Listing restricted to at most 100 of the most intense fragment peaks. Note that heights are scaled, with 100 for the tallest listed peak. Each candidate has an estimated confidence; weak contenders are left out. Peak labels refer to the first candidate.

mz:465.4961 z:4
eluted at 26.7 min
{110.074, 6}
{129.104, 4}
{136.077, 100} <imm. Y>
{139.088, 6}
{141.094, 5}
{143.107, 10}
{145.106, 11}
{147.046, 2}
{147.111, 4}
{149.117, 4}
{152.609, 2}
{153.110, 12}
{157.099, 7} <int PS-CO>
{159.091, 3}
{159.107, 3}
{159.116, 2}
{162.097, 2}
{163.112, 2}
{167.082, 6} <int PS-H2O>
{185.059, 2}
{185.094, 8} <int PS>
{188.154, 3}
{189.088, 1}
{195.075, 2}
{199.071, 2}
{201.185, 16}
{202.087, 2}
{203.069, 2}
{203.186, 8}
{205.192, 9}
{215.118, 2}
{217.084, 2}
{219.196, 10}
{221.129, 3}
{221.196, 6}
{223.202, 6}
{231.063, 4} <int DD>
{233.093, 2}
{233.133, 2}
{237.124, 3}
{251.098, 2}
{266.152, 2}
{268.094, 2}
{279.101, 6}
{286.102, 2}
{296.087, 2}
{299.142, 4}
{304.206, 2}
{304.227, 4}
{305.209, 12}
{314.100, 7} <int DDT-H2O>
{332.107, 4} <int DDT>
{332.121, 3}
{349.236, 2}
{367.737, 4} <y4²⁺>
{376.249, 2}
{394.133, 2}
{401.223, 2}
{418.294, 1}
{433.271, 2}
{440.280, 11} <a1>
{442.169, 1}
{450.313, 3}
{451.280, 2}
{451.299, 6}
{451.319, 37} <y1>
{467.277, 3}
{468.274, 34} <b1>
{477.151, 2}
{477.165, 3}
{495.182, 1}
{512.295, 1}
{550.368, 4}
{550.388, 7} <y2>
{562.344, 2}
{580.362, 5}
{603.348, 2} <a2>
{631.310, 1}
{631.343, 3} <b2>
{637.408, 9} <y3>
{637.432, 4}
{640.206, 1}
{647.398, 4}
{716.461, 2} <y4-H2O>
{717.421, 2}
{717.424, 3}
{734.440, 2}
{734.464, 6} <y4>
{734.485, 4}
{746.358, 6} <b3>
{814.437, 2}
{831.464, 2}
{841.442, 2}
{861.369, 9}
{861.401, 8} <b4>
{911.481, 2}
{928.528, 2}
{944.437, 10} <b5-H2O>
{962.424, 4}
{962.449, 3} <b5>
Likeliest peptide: (+304.21)-YYDDTYPSVK(+304.21) [firm]
Mods: an iTRAQ 8-plex tag on the N-terminus and an iTRAQ 8-plex tag on K10
Molecular formula: C72[13C]14H127N17[15N]2O26
Theoretical neutral mass: 1857.9610 Da
Bond coverage: 9 of 9
From protein: Coatomer subunit zeta (COPZ1, A0ABI7ZU76)
Protein positions: 30-39
Taxon: Felis catus
Precursor neutral mass: 1857.955 Da

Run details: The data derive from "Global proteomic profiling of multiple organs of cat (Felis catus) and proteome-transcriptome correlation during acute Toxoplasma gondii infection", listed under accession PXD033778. organism=Felis catus. Recorded for this sample: time: 7 days post-infection. The proteins had been digested by trypsin. Which instrument? TripleTOF 5600.